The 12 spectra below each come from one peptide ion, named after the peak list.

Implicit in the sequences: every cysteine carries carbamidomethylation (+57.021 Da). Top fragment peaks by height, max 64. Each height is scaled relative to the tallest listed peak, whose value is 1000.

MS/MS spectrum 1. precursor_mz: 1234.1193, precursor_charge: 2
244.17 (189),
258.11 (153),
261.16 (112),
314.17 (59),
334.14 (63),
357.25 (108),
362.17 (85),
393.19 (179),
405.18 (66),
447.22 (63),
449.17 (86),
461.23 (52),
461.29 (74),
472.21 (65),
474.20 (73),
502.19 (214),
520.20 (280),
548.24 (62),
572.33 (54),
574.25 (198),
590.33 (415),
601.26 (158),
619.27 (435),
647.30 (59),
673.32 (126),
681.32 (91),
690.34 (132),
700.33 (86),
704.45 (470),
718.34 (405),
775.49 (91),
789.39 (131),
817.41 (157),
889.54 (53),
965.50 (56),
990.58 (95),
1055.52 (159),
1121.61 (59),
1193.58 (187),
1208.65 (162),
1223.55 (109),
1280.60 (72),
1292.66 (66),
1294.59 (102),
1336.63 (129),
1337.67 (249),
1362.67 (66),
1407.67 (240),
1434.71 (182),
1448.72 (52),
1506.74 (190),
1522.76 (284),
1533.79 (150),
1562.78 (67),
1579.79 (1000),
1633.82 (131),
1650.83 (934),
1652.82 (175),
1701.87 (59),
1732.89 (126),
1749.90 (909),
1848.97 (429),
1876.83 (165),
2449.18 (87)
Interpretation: AGEFDVVVAGGQESMTNAPHLLPK - almost certain
Modified residues: none | Share of listed intensity explained: 62% | Residues whose order the peaks leave open: A1-E3, G11-E13, T16-N17, P19-L21, P23-K24
Fragment assignments: 244.17 y2 | 258.11 b3 | 314.17 int DVV | 334.14 int GEF | 357.25 y3 | 362.17 int FDV | 405.18 b4 | 449.17 int GEFD | 502.19 b5-H2O | 520.20 b5 | 601.26 b6-H2O | 619.27 b6 | 690.34 a7 | 700.33 b7-H2O | 704.45 y6 | 718.34 b7 | 775.49 y7 | 817.41 b8 | 990.58 y9 | 1121.61 y10 | 1208.65 y11 | 1448.72 y13-NH3 | 1522.76 y14 | 1562.78 y15-NH3 | 1579.79 y15 | 1650.83 y16 | 1749.90 y17 | 1848.97 y18

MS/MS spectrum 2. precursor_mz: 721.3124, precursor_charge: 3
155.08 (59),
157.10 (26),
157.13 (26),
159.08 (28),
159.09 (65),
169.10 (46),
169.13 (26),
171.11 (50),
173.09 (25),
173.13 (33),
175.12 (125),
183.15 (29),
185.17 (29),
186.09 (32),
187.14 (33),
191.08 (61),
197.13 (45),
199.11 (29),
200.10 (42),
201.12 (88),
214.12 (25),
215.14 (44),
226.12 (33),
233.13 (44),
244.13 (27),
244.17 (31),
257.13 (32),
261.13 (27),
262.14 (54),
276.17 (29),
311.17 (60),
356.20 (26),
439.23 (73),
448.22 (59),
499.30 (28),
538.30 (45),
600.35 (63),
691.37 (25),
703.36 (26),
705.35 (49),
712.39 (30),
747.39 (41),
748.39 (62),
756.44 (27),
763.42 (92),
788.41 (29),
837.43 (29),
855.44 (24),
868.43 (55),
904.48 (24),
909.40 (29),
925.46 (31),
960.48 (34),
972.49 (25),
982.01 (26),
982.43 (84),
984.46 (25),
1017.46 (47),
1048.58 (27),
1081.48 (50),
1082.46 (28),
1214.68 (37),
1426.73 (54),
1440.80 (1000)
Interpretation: AAATVDHSGDGVGDGM[Oxidation]WAWDK - highly likely
Modified residues: oxidation on M16 | Share of listed intensity explained: 10% | Residues whose order the peaks leave open: T4-G11, V12-D14, G15-A18, D20-K21
Fragment assignments: 159.09 imm(W) | 214.12 b3 | 244.13 y2-H2O | 262.14 y2 | 448.22 y3 | 909.40 y7 | 982.43 b11

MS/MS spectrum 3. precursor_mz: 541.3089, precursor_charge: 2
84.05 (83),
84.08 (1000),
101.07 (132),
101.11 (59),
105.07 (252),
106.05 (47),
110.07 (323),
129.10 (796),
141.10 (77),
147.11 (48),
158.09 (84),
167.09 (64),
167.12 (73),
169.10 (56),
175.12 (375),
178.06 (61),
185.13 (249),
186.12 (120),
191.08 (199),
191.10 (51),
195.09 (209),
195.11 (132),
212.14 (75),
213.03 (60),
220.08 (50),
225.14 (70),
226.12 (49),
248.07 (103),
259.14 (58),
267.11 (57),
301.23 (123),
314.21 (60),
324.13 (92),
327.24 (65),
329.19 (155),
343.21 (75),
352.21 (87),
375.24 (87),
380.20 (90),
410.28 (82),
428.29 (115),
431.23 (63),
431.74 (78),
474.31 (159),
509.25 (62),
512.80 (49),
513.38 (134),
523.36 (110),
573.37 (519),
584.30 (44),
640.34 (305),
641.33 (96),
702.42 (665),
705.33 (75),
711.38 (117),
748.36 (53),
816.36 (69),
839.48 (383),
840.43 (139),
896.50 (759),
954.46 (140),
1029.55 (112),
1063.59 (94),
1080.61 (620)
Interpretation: GKGHEVVVTR - almost certain
Modified residues: none | Share of listed intensity explained: 48% | Residues whose order the peaks leave open: V8-T9
Fragment assignments: 84.05 imm(E-H2O) | 84.08 imm(K-NH3) | 101.11 imm(K) | 110.07 imm(H) | 158.09 y1-NH3 | 169.10 b2-NH3 | 175.12 y1 | 186.12 b2 | 225.14 b3-H2O | 226.12 b3-NH3 | 259.14 y2-NH3 | 324.13 int GHE | 352.21 a4 | 375.24 y3 | 380.20 b4 | 474.31 y4 | 509.25 b5 | 512.80 y9²⁺ | 573.37 y5 | 702.42 y6 | 839.48 y7 | 896.50 y8

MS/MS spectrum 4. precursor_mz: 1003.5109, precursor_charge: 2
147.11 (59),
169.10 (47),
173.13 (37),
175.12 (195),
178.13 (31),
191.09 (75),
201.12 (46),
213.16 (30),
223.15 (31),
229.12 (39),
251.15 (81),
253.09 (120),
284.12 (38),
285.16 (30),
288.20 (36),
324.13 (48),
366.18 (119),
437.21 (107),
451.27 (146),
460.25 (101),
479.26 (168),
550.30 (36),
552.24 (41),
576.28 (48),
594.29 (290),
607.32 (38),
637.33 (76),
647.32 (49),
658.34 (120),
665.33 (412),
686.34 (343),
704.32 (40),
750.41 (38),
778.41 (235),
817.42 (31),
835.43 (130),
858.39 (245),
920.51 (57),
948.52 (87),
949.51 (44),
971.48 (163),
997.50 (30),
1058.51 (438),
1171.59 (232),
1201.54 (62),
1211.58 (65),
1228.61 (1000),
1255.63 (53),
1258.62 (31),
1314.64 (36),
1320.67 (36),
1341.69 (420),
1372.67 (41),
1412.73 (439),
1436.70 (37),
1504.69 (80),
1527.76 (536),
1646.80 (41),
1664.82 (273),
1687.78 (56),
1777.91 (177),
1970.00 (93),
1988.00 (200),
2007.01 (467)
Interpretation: LDLHDALGLSLGDCHTIR - almost certain
Modified residues: only the fixed ones | Share of listed intensity explained: 78% | Residues whose order the peaks leave open: L1-D2, G12-D13, C14-T16
Fragment assignments: 175.12 y1 | 201.12 a2 | 223.15 int LH-CO | 229.12 b2 | 251.15 int LH | 253.09 int HD | 288.20 y2 | 324.13 int HDA | 366.18 int DLH | 437.21 int LHDA | 451.27 a4 | 479.26 b4 | 576.28 b5-H2O | 594.29 b5 | 637.33 a6 | 647.32 b6-H2O | 665.33 b6 | 686.34 y5 | 750.41 a7 | 778.41 b7 | 817.42 b8-H2O | 835.43 b8 | 858.39 y7 | 948.52 b9 | 971.48 y8 | 1058.51 y9 | 1171.59 y10 | 1211.58 y11-NH3 | 1228.61 y11 | 1320.67 b13 | 1341.69 y12 | 1412.73 y13 | 1527.76 y14 | 1646.80 y15-H2O | 1664.82 y15 | 1777.91 y16

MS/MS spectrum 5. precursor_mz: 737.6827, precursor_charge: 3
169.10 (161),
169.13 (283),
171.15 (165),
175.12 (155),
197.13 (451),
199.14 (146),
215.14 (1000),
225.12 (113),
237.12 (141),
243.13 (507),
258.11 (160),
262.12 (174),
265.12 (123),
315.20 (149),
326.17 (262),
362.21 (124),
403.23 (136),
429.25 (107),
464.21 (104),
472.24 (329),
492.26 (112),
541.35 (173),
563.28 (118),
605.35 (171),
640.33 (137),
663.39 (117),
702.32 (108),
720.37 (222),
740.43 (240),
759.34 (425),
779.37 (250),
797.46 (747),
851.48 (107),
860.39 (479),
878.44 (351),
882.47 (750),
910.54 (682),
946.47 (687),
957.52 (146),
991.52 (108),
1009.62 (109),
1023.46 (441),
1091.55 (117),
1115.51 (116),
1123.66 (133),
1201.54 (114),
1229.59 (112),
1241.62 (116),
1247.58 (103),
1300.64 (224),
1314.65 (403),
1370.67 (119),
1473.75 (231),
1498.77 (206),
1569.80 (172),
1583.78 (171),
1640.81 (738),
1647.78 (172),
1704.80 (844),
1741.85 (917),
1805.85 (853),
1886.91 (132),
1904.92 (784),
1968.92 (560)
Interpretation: ELYTGGERPFDPEDLVM[Oxidation]AR - almost certain
Modified residues: oxidation on M17 | Share of listed intensity explained: 51% | Residues whose order the peaks leave open: E1-L2, G6-D11, P12-E13, V16-A18
Fragment assignments: 175.12 y1 | 215.14 a2 | 225.12 b2-H2O | 243.13 b2 | 492.26 y4 | 541.35 y5-CH4SO | 605.35 y5 | 720.37 y6 | 860.39 b15²⁺ | 882.47 y8-CH4SO | 946.47 y8 | 1241.62 y11-CH4SO | 1247.58 b11-H2O | 1583.78 y14-CH4SO | 1640.81 y15-CH4SO | 1647.78 y14 | 1704.80 y15 | 1741.85 y16-CH4SO | 1805.85 y16 | 1904.92 y17-CH4SO | 1968.92 y17

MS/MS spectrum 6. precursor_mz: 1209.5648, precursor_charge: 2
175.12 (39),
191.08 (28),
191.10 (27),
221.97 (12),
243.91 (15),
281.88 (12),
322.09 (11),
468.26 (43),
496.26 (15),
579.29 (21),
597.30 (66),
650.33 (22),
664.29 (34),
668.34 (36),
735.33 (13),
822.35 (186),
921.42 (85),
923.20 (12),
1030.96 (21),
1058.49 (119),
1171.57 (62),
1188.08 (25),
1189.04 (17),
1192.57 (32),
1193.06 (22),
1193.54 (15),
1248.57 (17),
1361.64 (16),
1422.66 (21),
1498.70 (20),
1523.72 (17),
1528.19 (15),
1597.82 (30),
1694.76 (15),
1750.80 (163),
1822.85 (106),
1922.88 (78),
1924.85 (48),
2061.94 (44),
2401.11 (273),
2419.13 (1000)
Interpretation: GLSTHTAGGNTSYLHVSAGCGTNR - highly likely
Modified residues: only the fixed ones | Share of listed intensity explained: 34% | Residues whose order the peaks leave open: G1-H5, G8-Y13, G19-N23
Fragment assignments: 175.12 y1 | 468.26 a5 | 496.26 b5 | 579.29 b6-H2O | 597.30 b6 | 650.33 b7-H2O | 664.29 y6 | 668.34 b7 | 735.33 y7 | 822.35 y8 | 921.42 y9 | 1058.49 y10 | 1171.57 y11 | 1750.80 y17 | 1922.88 y19

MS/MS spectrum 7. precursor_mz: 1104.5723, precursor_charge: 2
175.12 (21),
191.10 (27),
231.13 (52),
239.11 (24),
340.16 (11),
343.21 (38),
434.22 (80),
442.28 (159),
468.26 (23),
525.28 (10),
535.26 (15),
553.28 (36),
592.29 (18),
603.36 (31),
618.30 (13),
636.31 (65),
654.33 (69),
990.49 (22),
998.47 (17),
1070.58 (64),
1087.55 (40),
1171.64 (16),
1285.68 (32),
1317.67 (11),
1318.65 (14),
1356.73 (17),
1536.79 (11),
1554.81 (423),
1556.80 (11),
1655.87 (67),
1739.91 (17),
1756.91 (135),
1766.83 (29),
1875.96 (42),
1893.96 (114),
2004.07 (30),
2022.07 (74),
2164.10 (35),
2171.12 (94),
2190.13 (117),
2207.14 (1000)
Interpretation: ADKHTTPTANTPTITTDVPAR - highly likely
Modified residues: none | Share of listed intensity explained: 53% | Residues whose order the peaks leave open: A1-D2, P7-T8, T13-D17, P19-A20
Fragment assignments: 175.12 y1 | 239.11 int HT | 340.16 int HTT | 343.21 y3 | 434.22 b4-H2O | 442.28 y4 | 468.26 int KHTT | 525.28 a5 | 535.26 b5-H2O | 553.28 b5 | 618.30 b12²⁺ | 636.31 b6-H2O | 654.33 b6 | 1070.58 y10 | 1171.64 y11 | 1285.68 y12 | 1318.65 b13-H2O | 1356.73 y13 | 1536.79 y15-H2O | 1554.81 y15 | 1655.87 y16 | 1739.91 y17-NH3 | 1756.91 y17 | 1766.83 b17 | 1875.96 y18-H2O | 1893.96 y18 | 2004.07 y19-H2O | 2022.07 y19

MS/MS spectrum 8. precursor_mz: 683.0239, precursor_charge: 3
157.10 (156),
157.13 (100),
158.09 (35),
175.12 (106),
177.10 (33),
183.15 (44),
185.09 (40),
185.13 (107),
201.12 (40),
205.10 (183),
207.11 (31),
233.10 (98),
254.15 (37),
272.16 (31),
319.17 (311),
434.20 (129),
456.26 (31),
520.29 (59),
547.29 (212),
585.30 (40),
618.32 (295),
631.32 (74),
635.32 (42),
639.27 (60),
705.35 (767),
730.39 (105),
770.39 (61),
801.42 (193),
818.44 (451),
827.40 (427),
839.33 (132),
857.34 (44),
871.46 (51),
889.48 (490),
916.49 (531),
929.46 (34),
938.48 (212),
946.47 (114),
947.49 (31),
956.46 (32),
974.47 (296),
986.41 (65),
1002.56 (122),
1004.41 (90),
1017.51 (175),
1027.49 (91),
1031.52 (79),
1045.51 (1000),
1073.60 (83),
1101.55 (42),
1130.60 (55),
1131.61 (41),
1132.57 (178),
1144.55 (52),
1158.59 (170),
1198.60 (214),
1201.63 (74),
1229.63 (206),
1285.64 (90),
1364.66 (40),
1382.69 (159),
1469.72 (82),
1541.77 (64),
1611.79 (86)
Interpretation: RIGEEGQGFAIALSALDSGR - almost certain
Modified residues: none | Share of listed intensity explained: 64% | Residues whose order the peaks leave open: R1-E4, G6-G8, S18-G19
Fragment assignments: 157.13 int AI-CO | 158.09 y1-NH3 | 175.12 y1 | 185.13 int AI | 201.12 int LS | 254.15 int ALS-H2O | 272.16 int ALS | 319.17 y3 | 434.20 y4 | 456.26 b4 | 547.29 y5 | 585.30 b5 | 618.32 y6 | 705.35 y7 | 818.44 y8 | 827.40 b8 | 871.46 y9-H2O | 889.48 y9 | 946.47 a9 | 956.46 b9-H2O | 974.47 b9 | 1002.56 y10 | 1017.51 a10 | 1027.49 b10-H2O | 1045.51 b10 | 1073.60 y11 | 1130.60 a11 | 1158.59 b11 | 1201.63 a12 | 1229.63 b12

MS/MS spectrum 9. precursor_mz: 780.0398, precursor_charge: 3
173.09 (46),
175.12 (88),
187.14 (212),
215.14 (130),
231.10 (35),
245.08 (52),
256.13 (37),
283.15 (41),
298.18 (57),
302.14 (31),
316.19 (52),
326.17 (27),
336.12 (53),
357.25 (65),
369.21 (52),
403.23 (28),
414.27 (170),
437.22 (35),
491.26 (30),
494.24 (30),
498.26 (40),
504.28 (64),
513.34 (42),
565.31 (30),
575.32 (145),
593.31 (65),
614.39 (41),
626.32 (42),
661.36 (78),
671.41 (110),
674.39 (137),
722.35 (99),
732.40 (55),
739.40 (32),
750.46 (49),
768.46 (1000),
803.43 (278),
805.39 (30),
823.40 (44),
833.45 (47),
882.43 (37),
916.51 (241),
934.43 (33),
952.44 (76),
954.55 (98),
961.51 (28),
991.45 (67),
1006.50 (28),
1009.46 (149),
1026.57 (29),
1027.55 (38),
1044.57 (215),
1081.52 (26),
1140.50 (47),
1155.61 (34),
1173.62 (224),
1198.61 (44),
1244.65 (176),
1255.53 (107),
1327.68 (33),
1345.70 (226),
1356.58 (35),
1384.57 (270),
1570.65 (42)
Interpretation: GIEHGVETEGMDEWPGTVGPLK - almost certain
Modified residues: none | Share of listed intensity explained: 48% | Residues whose order the peaks leave open: G1-H4, P20-K22
Fragment assignments: 231.10 int ET | 245.08 int DE | 256.13 int PGT | 357.25 y3 | 414.27 y4 | 437.22 b4 | 494.24 b5 | 513.34 y5 | 565.31 a6 | 593.31 b6 | 614.39 y6 | 671.41 y7 | 722.35 b7 | 750.46 y8-H2O | 768.46 y8 | 805.39 b8-H2O | 823.40 b8 | 934.43 b9-H2O | 952.44 b9 | 954.55 y9 | 991.45 b10-H2O | 1009.46 b10 | 1140.50 b11 | 1198.61 y11 | 1255.53 b12 | 1356.58 a13 | 1384.57 b13 | 1570.65 b14

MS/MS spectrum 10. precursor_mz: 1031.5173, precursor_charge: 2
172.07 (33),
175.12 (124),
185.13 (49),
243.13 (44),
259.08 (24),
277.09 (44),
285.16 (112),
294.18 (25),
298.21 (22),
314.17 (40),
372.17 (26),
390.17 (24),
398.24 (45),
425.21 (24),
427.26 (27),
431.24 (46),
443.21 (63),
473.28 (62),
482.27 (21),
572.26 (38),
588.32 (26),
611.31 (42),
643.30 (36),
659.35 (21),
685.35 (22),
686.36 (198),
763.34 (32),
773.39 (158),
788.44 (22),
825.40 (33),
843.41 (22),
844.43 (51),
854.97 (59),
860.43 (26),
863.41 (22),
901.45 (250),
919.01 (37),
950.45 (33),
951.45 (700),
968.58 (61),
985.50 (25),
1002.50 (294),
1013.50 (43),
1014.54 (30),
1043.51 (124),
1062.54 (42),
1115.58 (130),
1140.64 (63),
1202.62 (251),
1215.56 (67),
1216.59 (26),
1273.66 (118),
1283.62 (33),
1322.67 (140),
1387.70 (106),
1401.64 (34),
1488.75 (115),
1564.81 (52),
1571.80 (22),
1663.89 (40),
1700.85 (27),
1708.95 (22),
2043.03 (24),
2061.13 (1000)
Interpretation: ALIEM[Oxidation]TNASLTGASPSAGGAAR - almost certain
Modified residues: oxidation on M5 | Share of listed intensity explained: 37% | Residues whose order the peaks leave open: A1-L2, P15-A17, G18-A21
Fragment assignments: 175.12 y1 | 185.13 b2 | 298.21 b3 | 427.26 b4 | 431.24 y5 | 685.35 y16-H2O²⁺ | 686.36 y8 | 773.39 y9 | 844.43 y10 | 901.45 y11 | 1002.50 y12 | 1043.51 b10-NH3 | 1115.58 y13 | 1202.62 y14 | 1273.66 y15 | 1387.70 y16 | 1488.75 y17

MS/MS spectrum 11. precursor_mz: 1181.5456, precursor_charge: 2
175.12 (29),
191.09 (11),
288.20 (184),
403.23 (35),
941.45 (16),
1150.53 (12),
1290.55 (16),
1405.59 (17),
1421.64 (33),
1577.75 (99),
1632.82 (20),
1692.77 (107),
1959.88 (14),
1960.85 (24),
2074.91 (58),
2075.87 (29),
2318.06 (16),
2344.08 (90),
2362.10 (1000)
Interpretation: ASPLWDDRPHGGYYTQDDIR - highly likely
Modified residues: none | Share of listed intensity explained: 87% | Residues whose order the peaks leave open: A1-D6, P9-D17
Fragment assignments: 175.12 y1 | 288.20 y2 | 403.23 y3 | 941.45 b8 | 1421.64 y12 | 1577.75 y13 | 1692.77 y14 | 1959.88 b17 | 2074.91 b18 | 2362.10 parent

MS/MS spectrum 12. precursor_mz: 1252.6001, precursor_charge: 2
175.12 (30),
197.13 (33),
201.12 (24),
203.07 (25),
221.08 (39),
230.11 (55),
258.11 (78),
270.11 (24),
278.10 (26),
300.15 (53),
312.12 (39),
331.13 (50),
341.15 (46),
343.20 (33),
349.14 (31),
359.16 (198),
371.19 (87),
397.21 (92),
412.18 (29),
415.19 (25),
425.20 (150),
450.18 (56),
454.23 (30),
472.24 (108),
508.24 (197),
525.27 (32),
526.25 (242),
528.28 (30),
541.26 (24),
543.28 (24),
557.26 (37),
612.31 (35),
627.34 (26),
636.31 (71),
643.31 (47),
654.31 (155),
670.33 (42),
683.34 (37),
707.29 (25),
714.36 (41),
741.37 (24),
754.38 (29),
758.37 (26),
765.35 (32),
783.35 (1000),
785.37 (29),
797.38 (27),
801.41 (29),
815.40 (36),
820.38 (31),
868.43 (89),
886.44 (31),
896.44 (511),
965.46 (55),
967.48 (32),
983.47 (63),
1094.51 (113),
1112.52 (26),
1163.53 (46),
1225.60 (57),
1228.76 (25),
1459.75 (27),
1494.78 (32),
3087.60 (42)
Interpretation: QAEITQEISEIVGGASALADATAGSD - highly likely
Modified residues: none | Share of listed intensity explained: 67% | Residues whose order the peaks leave open: Q1-T5, Q6-V12, G13-A17, A19-A21, S25-D26
Fragment assignments: 201.12 int IS | 203.07 y2-H2O | 221.08 y2 | 230.11 int TQ | 258.11 int QE | 278.10 y3 | 312.12 b3-NH3 | 331.13 y4-H2O | 341.15 int TQE-H2O | 343.20 int ITQ | 349.14 y4 | 359.16 int TQE | 371.19 int QEI | 425.20 b4-NH3 | 450.18 y5 | 472.24 int EITQ | 525.27 b5-H2O | 526.25 b5-NH3 | 543.28 b5 | 654.31 b6-NH3 | 707.29 y8 | 783.35 b7-NH3 | 820.38 y9 | 896.44 b8-NH3 | 983.47 b9-NH3 | 1112.52 b10-NH3 | 1163.53 y14 | 1225.60 b11-NH3

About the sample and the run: Sample origin: Streptomyces rimosus subsp. rimosus. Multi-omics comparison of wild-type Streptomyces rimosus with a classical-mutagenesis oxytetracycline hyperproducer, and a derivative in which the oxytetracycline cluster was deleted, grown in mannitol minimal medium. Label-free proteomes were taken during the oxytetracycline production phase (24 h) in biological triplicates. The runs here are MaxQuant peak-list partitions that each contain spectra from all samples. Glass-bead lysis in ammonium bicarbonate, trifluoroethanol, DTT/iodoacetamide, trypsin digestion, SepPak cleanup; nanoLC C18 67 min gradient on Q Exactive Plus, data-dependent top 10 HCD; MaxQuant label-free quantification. The enzyme used for digestion was trypsin. These are deconvoluted peaks, so an ion of higher charge, the precursor included, can appear at its 1+ m/z.